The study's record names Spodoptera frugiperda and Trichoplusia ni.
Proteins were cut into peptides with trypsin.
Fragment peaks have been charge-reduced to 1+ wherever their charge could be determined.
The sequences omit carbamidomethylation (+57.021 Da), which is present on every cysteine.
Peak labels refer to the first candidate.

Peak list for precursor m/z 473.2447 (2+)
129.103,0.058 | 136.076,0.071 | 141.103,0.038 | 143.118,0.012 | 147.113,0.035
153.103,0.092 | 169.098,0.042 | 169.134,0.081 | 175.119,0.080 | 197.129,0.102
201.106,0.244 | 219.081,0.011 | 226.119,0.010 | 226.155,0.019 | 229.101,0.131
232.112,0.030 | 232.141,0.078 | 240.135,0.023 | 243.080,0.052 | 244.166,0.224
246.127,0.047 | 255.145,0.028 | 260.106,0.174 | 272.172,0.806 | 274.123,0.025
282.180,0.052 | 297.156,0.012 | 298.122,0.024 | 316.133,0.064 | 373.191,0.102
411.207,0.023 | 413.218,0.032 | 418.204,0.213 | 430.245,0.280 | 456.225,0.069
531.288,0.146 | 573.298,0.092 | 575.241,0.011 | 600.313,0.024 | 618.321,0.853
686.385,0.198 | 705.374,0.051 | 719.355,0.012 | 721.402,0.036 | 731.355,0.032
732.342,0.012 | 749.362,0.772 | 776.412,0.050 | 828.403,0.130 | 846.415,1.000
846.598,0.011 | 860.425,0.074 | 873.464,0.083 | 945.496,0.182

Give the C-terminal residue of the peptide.
R (arginine).

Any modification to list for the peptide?
No, nothing to report.

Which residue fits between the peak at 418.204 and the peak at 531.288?
It works out to 113.084, which fits leucine or isoleucine (L/I) (residue mass 113.084).

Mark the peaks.
846.415 is y8, 618.321 is y6, 749.362 is y7, 201.106 is internal PM-CO, 418.204 is y4, 531.288 is y5, 229.101 is internal PM, 828.403 is y8-H2O, 197.129 is b2, 169.134 is a2, 175.119 is y1, 232.141 is y2, 316.133 is internal PMS, 731.355 is y7-H2O, 298.122 is internal PMS-H2O, 600.313 is y6-H2O, 732.342 is y7-NH3, 219.081 is internal MS

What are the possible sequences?
VPMSIGEGR, 99%